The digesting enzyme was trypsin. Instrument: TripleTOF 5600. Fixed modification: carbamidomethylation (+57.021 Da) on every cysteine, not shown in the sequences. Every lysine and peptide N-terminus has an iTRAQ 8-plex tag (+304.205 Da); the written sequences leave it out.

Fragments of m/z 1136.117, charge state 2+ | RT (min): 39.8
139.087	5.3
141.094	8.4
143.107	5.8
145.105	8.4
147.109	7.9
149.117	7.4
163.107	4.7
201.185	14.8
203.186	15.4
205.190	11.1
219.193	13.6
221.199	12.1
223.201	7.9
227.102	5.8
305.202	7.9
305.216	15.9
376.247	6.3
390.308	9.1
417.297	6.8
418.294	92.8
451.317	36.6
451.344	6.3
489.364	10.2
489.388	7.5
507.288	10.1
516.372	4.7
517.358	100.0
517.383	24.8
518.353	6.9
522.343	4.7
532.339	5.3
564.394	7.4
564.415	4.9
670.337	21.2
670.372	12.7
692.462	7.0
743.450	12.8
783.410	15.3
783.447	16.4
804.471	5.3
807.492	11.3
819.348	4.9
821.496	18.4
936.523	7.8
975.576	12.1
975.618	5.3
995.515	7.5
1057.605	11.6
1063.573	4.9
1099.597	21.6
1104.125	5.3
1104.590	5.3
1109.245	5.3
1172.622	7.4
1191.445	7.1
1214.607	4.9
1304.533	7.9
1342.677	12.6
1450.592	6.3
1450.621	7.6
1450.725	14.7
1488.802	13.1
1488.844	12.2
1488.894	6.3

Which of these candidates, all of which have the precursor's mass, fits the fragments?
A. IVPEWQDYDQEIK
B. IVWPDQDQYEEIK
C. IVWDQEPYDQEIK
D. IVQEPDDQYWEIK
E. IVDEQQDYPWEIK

A = IVPEWQDYDQEIK.

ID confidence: probable, 90%
Ion assignments: 227.102 [internal-PE]; 390.308 [a1+]; 418.294 [b1+]; 451.317 [y1+]; 489.364 [a2+]; 517.358 [b2+]; 564.394 [y2+]; 743.450 [b4+]; 804.471 [y4-NH3+]; 821.496 [y4+]; 936.523 [y5+]; 1057.605 [b6+]; 1099.597 [y6+]; 1172.622 [b7+]; 1214.607 [y7+]; 1342.677 [y8+]; 1450.725 [b9+]